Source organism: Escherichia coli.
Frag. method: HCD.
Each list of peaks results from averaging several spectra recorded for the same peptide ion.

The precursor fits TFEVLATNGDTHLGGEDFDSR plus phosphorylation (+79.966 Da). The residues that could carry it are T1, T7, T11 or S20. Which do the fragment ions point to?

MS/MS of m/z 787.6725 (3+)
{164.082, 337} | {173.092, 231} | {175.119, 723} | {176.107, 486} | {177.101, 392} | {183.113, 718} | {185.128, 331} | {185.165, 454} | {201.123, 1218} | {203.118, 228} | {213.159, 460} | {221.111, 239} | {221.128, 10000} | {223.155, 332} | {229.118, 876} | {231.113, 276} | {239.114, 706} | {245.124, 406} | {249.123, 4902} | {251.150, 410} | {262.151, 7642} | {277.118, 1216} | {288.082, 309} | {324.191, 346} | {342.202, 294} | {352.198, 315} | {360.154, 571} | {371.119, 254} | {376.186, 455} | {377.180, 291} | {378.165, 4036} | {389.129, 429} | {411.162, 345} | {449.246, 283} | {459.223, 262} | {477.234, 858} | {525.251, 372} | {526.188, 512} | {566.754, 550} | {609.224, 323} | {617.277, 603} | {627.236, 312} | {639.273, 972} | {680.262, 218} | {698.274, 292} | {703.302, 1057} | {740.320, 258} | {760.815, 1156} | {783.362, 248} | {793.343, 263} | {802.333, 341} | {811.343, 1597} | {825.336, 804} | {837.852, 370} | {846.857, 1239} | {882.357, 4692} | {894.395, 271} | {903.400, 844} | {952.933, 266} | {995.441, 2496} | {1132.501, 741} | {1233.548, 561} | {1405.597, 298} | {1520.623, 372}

The site that agrees with y11++ at 617.277, y13++ at 703.302 and y11 at 1233.548 is T7 and not T11. T7, not T1, is consistent with b2 at 249.123, b3 at 378.165 and b4 at 477.234. Ion evidence (y2 at 262.151, y8 at 882.357 and y9 at 995.441) fits T7, not S20. The location is T7: TFEVLAT(ph)NGDTHLGGEDFDSR.

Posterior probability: 99%
Fragment matches:
ion	m/z
y1	175.12
int(LA)	185.13
int(VL-CO)	185.17
int(EV-CO)	201.12
int(VL)	213.16
a2	221.13
int(HL-CO)	223.16
int(EV)	229.12
b2-H2O	231.11
int(TH)	239.11
y2-NH3	245.12
b2	249.12
int(HL)	251.15
y2	262.15
int(FE)	277.12
int(EVL-H2O)	324.19
int(EVL)	342.20
int(THL)	352.20
b3-H2O	360.15
int(FEV)	376.19
y3	377.18
b3	378.17
int(GDTH)	411.16
a4	449.25
b4-H2O	459.22
b4	477.23
y10++	566.75
y11++	617.28
y5	639.27
y13++	703.30
y7	825.34
y8	882.36
y9	995.44
y10	1132.50
y11	1233.55
y13	1405.60